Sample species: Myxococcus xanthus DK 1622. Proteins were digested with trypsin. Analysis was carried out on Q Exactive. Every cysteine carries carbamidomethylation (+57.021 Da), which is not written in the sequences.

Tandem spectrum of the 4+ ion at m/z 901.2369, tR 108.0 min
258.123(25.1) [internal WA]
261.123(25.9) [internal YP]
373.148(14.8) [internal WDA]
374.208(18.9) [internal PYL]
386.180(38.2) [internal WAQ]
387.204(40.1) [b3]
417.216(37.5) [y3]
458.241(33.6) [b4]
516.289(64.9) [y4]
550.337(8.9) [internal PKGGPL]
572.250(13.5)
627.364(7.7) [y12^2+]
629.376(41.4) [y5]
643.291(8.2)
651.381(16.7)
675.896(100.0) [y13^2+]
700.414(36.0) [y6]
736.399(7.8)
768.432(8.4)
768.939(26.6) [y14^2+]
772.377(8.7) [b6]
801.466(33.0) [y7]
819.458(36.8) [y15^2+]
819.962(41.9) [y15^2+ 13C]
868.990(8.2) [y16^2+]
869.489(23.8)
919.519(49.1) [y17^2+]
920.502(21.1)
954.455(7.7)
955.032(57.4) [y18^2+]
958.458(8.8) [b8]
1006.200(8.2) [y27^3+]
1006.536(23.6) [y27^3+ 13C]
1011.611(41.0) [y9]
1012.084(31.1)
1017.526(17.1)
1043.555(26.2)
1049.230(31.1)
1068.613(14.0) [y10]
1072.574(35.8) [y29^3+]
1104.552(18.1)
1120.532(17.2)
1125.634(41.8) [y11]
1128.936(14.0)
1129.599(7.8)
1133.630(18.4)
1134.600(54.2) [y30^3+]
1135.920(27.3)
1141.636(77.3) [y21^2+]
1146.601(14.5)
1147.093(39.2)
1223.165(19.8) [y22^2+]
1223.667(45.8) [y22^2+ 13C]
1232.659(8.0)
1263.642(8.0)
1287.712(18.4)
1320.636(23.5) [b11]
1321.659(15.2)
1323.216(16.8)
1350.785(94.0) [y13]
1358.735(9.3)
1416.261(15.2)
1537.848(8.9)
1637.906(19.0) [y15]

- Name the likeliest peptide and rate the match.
  TVWAQWDAAKYPYLATVTWPKGGPLTALVQNR
Confidence: very likely, 90%
Other possibilities: none

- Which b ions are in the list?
  b3, b4, b6, b8 and b11.

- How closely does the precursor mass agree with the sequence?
  Referenced to the computed m/z of 901.2293, the error is +8.4 ppm.

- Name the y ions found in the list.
  y3, y4, y5, y6, y7, y9, y10, y11, y12, y13, y14, y15, y16, y17, y18, y21, y22, y27, y29 and y30.